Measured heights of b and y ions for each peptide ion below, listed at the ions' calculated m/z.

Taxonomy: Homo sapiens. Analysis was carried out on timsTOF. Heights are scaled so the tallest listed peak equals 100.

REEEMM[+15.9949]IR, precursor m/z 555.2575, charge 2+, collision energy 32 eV
286.151 | 60 [b2]
415.194 | 59 [b3]
544.236 | 49 [b4]
566.279 | 100 [y4]
675.277 | 74 [b5]
822.312 | 55 [b6]
824.364 | 76 [y6]
953.407 | 56 [y7]

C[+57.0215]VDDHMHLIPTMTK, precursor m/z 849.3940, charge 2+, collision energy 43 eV
379.201 | 59 [y3]
490.160 | 49 [b4]
577.301 | 100 [y5]
690.385 | 41 [y6]
758.260 | 49 [b6]
1008.403 | 71 [b8]
1121.487 | 39 [b9]
1319.587 | 48 [b11]

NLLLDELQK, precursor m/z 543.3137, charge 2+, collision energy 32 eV
275.171 | 33 [y2]
341.218 | 41 [b3]
388.255 | 54 [y3]
517.298 | 92 [y4]
632.325 | 77 [y5]
745.409 | 100 [y6]
811.456 | 16 [b7]
858.493 | 68 [y7]
971.577 | 14 [y8]

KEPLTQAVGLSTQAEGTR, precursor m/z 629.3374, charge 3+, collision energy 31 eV
333.188 | 34 [y3]
384.716 | 37 [b7++]
425.207 | 41 [y8++]
462.231 | 60 [y4]
533.268 | 100 [y5]
569.329 | 14 [b5]
661.326 | 62 [y6]
762.374 | 33 [y7]
766.407 | 39 [y15++]
768.425 | 26 [b7]
849.406 | 19 [y8]
867.493 | 34 [b8]
924.515 | 62 [b9]
1019.512 | 32 [y10]

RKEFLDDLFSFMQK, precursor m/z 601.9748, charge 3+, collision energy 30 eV
394.194 | 67 [y6++]
395.216 | 100 [b6++]
406.212 | 28 [y3]
452.730 | 69 [b7++]
509.272 | 97 [b8++]
553.280 | 31 [y4]
561.314 | 22 [b4]
582.806 | 69 [b9++]
622.305 | 36 [y10++]
626.322 | 96 [b10++]
640.312 | 40 [y5]
674.398 | 25 [b5]
787.381 | 68 [y6]
789.425 | 38 [b6]
900.465 | 44 [y7]
904.452 | 63 [b7]
1015.492 | 70 [y8]
1017.536 | 34 [b8]
1130.519 | 36 [y9]